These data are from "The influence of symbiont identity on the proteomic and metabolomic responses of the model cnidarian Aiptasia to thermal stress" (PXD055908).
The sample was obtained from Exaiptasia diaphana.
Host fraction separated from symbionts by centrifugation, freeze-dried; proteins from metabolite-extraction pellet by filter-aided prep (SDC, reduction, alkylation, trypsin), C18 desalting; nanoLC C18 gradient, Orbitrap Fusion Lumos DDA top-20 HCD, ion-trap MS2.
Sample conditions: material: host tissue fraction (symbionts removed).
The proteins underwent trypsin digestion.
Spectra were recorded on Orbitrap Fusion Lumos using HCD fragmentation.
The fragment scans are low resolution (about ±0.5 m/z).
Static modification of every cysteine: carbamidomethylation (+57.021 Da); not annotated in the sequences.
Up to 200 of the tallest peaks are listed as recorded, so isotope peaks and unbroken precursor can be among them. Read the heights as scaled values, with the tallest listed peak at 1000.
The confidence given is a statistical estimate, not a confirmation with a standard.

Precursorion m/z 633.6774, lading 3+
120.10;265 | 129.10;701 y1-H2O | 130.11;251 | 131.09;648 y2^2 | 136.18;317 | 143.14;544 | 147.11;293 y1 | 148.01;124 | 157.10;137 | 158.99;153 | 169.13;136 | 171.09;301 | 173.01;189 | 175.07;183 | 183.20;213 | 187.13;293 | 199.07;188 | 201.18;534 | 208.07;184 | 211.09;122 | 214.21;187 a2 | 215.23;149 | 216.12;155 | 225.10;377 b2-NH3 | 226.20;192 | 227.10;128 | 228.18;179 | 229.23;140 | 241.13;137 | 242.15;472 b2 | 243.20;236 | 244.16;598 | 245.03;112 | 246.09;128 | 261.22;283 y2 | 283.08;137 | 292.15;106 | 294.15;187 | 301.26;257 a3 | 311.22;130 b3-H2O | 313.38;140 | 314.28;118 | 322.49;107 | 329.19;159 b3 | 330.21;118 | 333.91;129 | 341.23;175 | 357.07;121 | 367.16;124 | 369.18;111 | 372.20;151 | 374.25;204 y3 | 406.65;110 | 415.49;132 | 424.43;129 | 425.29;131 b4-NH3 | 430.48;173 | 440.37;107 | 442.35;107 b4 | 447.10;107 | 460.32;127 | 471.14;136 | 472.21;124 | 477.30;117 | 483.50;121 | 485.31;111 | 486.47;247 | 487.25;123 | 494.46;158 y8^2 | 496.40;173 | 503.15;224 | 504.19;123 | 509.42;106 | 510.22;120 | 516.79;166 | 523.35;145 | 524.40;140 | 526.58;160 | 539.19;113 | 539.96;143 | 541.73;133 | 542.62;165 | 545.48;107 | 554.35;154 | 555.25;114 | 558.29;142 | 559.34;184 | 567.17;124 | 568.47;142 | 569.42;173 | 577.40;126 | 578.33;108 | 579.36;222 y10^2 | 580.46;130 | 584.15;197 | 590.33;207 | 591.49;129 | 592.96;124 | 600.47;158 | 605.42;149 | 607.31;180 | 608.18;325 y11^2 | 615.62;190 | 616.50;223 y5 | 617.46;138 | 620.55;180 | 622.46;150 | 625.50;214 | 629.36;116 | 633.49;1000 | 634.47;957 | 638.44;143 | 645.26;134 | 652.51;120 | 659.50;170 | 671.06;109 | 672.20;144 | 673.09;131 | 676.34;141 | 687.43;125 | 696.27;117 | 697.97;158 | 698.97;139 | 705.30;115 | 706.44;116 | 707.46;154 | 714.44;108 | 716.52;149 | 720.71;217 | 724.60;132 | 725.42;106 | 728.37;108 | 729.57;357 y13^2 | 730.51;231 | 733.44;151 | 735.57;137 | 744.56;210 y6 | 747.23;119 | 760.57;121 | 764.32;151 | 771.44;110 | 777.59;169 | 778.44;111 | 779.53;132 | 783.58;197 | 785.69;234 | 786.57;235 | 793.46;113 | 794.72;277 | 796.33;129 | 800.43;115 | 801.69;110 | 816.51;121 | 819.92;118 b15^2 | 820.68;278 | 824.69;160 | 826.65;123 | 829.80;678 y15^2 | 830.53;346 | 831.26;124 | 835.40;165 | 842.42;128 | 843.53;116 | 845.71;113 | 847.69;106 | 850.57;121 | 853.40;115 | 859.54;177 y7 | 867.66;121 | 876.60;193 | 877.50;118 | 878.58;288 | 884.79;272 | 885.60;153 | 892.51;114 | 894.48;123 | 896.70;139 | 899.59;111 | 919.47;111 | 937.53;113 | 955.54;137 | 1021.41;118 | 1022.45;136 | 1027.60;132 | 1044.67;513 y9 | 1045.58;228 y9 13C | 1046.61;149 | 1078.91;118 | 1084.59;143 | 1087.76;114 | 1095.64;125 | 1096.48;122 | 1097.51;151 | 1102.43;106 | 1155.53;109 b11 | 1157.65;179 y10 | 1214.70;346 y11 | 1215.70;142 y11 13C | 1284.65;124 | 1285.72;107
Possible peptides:
1) LQSLNEGLGQDKLELNK | 0.99
PTMs: none
Theoretical neutral mass: 1898.0109 Da
Error: -0.3 ppm
Bonds covered: 13 of 16
Taxon: Exaiptasia diaphana
Precursor neutral mass: 1898.010 Da
Stretches of unproven order: L1-Q2, N5-E6, L13-E14